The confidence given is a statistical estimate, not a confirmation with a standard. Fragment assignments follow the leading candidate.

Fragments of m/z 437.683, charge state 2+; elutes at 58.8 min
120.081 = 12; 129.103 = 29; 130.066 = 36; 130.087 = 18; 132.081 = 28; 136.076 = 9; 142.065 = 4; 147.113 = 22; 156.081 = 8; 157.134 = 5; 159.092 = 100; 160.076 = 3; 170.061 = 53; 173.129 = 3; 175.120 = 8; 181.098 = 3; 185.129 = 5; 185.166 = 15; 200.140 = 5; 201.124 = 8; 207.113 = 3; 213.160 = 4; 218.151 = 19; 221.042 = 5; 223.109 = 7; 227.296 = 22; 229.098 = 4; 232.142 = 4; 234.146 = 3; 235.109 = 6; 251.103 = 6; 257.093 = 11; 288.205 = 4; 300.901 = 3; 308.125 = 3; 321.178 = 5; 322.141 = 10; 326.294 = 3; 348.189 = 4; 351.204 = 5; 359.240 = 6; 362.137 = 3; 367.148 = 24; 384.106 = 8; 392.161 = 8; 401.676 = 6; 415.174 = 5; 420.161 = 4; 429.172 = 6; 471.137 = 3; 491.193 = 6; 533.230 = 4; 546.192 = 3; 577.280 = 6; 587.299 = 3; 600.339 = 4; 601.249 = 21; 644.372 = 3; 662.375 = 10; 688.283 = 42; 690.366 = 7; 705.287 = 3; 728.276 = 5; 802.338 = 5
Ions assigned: 147.11 (y1 +K), 218.15 (y2 +A), 367.15 (y3 +C[Methylthio]), 601.25 (y5 +YA), 688.28 (y6 +S), 129.10 (y1-H2O), 130.09 (y1-NH3), 200.14 (y2-H2O), 201.12 (y2-NH3), 429.17 (precursor-NH3²⁺), 322.14 (internal SYA), 384.11 (internal YAC[Methylthio]), 471.14 (internal SYAC[Methylthio]), 136.08 (imm Y), 159.09 (imm W)
Leading candidate: WSYAC[Methylthio]AK, probability 0.98
Modifications: methylthio (MMTS) blocking on C5; Calculated mass: 873.3513 Da; Precursor neutral mass: 873.351 Da; Order taken from the database: Y3-A4

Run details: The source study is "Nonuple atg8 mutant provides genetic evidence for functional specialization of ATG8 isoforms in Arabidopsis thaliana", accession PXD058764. Species of origin: Arabidopsis thaliana. Recorded for this sample: strain: Col-0; material: seedlings, 7-day-old; extract: streptavidin pull-down of biotinylated proteins, on-bead trypsin digest. enzyme=trypsin. MS/MS on Orbitrap Exploris 480, fragmentation by HCD.